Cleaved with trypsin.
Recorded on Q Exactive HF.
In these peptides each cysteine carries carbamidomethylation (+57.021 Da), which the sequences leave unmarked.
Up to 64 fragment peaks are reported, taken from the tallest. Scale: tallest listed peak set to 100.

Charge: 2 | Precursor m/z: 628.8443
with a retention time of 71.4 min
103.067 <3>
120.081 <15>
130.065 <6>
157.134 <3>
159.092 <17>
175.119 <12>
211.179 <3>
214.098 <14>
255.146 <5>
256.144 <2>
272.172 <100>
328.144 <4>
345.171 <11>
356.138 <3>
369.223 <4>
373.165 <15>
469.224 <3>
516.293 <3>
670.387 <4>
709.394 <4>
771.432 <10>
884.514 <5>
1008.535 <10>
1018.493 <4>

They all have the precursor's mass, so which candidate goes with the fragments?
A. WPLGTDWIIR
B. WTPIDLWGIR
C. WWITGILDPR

The answer is C.

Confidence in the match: 0.99
Annotated peaks:
W immonium: 159.092
y1+: 175.119
y2-NH3+: 255.146
y2+: 272.172
a2+: 345.171
b2+: 373.165
y6+: 670.387
y7+: 771.432
y8+: 884.514